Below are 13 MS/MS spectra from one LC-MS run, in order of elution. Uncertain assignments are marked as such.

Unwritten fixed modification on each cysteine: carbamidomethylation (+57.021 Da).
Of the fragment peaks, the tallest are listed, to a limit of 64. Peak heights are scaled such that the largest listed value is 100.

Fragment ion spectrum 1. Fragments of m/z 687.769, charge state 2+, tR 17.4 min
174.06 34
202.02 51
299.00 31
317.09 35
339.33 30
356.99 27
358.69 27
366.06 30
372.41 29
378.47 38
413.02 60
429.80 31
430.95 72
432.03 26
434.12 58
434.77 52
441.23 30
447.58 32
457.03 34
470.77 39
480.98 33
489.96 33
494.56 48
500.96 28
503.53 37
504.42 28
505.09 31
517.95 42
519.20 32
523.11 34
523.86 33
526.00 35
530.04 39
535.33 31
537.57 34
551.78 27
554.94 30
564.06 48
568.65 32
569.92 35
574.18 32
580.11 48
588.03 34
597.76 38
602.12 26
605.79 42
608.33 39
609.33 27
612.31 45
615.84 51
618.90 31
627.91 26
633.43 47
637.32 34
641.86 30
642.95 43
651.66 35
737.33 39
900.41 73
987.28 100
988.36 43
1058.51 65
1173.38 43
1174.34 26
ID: NSDASYEDDSGSK
Estimated probability: 0.98
Calculated monoisotopic mass: 1373.5219 Da; Explained intensity: 25%; Protein: Uncharacterized protein (HMPREF0389_00217, D6GRL1)
Matched peaks:
378.47  y(4)
608.33  y(6) +DD
737.33  y(7) +E
900.41  y(8) +Y
987.28  y(9) +S
1058.51  y(10) +A
530.04  y(10)++
1173.38  y(11) +D
202.02  b(2) +NS
317.09  b(3) +D
174.06  a(2)
988.36  y(9) iso1
1174.34  y(11) iso1

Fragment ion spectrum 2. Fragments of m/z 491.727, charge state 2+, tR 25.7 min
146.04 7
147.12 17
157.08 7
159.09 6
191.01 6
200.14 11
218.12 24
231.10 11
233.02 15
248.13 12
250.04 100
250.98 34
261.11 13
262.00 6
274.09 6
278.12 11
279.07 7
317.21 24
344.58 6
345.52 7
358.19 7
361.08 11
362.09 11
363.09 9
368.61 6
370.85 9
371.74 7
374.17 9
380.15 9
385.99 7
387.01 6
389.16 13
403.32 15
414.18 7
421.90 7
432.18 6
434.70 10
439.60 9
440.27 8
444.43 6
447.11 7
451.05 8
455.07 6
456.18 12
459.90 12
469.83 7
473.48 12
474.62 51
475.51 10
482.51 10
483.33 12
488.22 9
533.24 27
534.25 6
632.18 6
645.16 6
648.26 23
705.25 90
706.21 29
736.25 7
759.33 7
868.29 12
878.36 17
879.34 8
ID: NYGDTDVAK
Estimated probability: 0.99
Calculated monoisotopic mass: 981.4403 Da; Explained intensity: 45%; Protein: Type I restriction enzyme endonuclease subunit (hsdR, D6GQR3)
Matched peaks:
147.12  y(1) +K
218.12  y(2) +A
317.21  y(3) +V
533.24  y(5) +TD
648.26  y(6) +D
705.25  y(7) +G
868.29  y(8) +Y
434.70  y(8)++
278.12  b(2) +NY
200.14  y(2)-H2O
414.18  y(4)-H2O
261.11  b(2)-NH3
250.04  a(2)
706.21  y(7) iso1

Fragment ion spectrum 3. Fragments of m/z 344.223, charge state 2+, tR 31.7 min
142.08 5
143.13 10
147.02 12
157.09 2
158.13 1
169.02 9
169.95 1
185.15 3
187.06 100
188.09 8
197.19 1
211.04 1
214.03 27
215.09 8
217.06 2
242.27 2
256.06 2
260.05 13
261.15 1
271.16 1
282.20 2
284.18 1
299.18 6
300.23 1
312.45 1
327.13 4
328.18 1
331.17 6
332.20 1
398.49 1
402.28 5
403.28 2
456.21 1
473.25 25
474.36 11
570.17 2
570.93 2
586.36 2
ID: TIAAALK
Estimated probability: 0.98
Calculated monoisotopic mass: 686.4327 Da; Explained intensity: 60%; Protein: Electron transfer flavoprotein small subunit (HMPREF0389_00743, D6GPX0)
Matched peaks:
147.02  y(1) +K
260.05  y(2) +L
331.17  y(3) +A
402.28  y(4) +A
473.25  y(5) +A
215.09  b(2) +TI
187.06  a(2)
403.28  y(4) iso1

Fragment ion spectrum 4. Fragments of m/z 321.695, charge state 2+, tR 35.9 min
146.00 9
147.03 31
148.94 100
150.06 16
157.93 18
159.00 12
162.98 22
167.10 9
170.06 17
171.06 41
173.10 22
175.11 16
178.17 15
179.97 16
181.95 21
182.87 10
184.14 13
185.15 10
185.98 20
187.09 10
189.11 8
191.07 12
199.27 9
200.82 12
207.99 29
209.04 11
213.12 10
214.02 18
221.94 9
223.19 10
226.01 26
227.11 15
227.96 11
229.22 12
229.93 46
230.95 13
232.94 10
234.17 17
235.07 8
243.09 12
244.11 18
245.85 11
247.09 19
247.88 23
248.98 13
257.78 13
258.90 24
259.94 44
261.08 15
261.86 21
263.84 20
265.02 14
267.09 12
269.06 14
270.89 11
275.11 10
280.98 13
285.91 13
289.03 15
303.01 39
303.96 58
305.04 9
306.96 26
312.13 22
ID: no peptide assigned

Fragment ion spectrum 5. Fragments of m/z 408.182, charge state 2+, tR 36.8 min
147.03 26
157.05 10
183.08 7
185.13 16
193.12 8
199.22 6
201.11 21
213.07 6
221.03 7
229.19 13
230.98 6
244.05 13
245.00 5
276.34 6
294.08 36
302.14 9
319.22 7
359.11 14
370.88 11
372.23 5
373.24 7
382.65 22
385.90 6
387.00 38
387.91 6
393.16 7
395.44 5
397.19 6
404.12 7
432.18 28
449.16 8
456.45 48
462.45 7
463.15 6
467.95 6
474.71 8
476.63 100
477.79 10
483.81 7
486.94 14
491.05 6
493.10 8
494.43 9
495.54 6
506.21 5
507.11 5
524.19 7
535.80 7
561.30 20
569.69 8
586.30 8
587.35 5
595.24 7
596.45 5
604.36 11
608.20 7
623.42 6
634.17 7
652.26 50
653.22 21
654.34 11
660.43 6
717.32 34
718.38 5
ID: YGADDFK
Estimated probability: 0.85
Alternative assignments: anything else, probability 0.15
Calculated monoisotopic mass: 814.3497 Da; Explained intensity: 21%; Protein: phosphoserine phosphatase (HMPREF0389_01116, D6GQY8)
Matched peaks:
147.03  y(1) +K
294.08  y(2) +F
524.19  y(4) +DD
595.24  y(5) +A
652.26  y(6) +G
221.03  b(2) +YG
506.21  y(4)-H2O
634.17  y(6)-H2O
193.12  a(2)
653.22  y(6) iso1

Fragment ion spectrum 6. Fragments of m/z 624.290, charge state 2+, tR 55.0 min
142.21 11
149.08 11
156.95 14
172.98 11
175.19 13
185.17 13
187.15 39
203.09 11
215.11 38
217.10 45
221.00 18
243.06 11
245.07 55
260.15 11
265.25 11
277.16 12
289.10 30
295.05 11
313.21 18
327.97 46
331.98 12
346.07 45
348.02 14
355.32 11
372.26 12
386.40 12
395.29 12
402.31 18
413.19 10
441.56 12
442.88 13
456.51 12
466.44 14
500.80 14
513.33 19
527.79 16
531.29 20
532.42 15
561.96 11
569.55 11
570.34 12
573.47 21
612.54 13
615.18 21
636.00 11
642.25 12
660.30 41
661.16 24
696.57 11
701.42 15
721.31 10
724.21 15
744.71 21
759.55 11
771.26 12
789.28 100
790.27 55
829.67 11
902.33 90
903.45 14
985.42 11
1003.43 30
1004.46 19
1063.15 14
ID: DETLEEEINR
Estimated probability: 0.99
Calculated monoisotopic mass: 1246.5677 Da; Explained intensity: 51%; Protein: Probable septum site-determining protein MinC (minC, D6GSJ6)
Matched peaks:
175.19  y(1) +R
289.10  y(2) +N
402.31  y(3) +I
531.29  y(4) +E
660.30  y(5) +E
789.28  y(6) +E
395.29  y(6)++
902.33  y(7) +L
1003.43  y(8) +T
245.07  b(2) +DE
346.07  b(3) +T
642.25  y(5)-H2O
985.42  y(8)-H2O
327.97  b(3)-H2O
217.10  a(2)
615.18  precursor-H2O++
790.27  y(6) iso1
903.45  y(7) iso1
1004.46  y(8) iso1

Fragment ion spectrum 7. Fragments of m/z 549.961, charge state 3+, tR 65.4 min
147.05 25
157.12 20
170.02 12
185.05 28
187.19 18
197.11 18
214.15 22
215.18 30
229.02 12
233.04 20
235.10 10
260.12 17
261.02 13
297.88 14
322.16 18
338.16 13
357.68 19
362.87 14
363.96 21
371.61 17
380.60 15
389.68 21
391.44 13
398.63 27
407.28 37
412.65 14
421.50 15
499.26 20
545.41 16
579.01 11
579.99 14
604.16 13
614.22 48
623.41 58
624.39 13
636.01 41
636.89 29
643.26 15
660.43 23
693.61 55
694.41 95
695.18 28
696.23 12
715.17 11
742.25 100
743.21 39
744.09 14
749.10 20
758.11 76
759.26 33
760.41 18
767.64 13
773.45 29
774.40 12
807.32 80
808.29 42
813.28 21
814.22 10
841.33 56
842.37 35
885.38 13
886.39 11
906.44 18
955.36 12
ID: VGRGEDQVLASFEIK
Estimated probability: 0.98
Calculated monoisotopic mass: 1646.8628 Da; Explained intensity: 42%; Protein: Copper amine oxidase domain protein (HMPREF0389_01225, D6GSY8)
Matched peaks:
147.05  y(1) +K
260.12  y(2) +I
623.41  y(5) +SFE
694.41  y(6) +A
807.32  y(7) +L
906.44  y(8) +V
499.26  b(5)
614.22  b(6) +D
742.25  b(7) +Q
371.61  b(7)++
841.33  b(8) +V
421.50  b(8)++
157.12  b(2) or b(3)++
624.39  y(5) iso1
743.21  b(7) iso1
808.29  y(7) iso1
842.37  b(8) iso1

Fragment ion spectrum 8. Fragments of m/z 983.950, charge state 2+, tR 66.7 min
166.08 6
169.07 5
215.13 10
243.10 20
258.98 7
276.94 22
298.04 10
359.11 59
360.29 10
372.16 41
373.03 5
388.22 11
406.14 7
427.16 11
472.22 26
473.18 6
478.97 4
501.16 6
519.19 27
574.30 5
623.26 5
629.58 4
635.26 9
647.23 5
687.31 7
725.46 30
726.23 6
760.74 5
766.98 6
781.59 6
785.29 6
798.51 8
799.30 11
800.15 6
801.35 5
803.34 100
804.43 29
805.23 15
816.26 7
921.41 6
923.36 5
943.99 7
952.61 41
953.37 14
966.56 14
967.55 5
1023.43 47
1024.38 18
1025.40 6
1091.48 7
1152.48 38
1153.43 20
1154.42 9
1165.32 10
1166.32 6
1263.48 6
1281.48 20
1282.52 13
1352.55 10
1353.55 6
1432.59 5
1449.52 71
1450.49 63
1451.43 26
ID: not identified

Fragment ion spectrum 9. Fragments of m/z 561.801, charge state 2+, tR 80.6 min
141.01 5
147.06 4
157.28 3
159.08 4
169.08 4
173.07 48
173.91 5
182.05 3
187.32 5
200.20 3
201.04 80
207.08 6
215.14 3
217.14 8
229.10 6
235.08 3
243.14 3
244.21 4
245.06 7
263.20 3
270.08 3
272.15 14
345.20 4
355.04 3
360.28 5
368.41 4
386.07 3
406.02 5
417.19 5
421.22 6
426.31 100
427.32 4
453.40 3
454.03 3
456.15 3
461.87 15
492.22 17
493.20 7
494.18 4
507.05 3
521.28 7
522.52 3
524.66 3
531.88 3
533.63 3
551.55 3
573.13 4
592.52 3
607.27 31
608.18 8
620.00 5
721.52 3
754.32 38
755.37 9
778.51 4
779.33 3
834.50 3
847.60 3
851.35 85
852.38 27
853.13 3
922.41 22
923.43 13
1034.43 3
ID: SLAPFDFAVR
Estimated probability: 0.90
Calculated monoisotopic mass: 1121.5869 Da; Explained intensity: 74%; Protein: ATP-dependent DNA helicase RecG (recG, D6GQ92)
Matched peaks:
345.20  y(3) +AVR
492.22  y(4) +F
607.27  y(5) +D
754.32  y(6) +F
851.35  y(7) +P
426.31  y(7)++
922.41  y(8) +A
461.87  y(8)++
201.04  b(2) +SL
272.15  b(3) +A
173.07  a(2)
493.20  y(4) iso1
608.18  y(5) iso1
755.37  y(6) iso1
852.38  y(7) iso1
923.43  y(8) iso1

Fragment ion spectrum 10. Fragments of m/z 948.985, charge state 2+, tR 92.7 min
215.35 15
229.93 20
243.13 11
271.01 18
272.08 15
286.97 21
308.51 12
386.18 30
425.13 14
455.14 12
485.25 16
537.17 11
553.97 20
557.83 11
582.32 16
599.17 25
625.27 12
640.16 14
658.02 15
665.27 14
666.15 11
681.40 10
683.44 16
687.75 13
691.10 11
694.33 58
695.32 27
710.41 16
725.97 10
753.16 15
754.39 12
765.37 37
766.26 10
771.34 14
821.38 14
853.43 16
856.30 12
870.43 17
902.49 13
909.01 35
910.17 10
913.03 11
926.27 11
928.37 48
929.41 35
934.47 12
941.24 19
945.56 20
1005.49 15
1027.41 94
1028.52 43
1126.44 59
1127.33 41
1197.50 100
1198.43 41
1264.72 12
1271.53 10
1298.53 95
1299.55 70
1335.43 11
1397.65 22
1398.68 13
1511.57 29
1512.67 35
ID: unknown

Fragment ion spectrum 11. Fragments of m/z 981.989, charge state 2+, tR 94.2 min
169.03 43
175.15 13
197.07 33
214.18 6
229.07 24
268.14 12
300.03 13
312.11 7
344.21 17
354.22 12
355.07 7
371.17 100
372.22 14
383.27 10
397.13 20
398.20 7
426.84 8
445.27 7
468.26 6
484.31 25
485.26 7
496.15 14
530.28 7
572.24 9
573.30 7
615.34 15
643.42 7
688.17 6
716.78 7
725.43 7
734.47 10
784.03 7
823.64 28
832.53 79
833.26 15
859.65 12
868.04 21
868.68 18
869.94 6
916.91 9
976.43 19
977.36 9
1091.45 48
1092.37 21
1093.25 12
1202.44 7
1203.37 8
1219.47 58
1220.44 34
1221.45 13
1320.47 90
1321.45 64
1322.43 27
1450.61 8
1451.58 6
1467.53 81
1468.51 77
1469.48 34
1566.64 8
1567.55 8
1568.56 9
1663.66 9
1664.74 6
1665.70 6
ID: unidentified

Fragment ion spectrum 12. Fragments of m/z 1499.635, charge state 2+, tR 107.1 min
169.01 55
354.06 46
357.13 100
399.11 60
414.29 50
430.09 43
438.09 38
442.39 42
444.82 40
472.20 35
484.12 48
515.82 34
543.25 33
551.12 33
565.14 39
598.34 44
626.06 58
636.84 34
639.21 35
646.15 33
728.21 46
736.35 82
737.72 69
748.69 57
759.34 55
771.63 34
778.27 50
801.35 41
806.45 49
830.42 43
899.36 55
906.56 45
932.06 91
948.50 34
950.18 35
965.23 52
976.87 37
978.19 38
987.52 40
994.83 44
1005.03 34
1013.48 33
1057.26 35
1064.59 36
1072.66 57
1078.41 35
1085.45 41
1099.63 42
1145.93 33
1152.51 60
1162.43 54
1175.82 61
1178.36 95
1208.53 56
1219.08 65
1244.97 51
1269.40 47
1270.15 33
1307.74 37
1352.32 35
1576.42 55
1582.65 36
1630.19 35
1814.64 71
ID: no reliable match

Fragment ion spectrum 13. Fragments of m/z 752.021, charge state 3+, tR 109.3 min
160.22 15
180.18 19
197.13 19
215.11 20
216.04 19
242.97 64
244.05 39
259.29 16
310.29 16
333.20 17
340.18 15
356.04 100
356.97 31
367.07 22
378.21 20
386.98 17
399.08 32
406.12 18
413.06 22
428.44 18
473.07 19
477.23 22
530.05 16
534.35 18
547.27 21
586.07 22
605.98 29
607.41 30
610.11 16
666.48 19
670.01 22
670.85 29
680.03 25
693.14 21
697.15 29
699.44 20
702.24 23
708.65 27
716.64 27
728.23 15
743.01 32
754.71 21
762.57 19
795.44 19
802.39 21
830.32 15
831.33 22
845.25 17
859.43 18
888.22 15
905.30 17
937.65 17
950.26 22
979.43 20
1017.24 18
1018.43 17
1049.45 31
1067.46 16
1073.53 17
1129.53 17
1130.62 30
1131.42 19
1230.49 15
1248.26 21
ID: unassigned

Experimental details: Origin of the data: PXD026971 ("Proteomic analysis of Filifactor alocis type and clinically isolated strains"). The origin of the sample is Filifactor alocis. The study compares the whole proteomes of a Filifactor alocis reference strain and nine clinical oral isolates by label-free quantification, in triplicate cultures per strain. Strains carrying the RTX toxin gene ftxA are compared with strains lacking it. The sample: material: cells; medium: fastidious anaerobe agar; time: 3 days; extract: tryptic digest (PreOmics iST). The digest was prepared with trypsin. Precursors were fragmented using HCD; instrument: Orbitrap Fusion. Expect fragment mass errors of up to 0.5 m/z.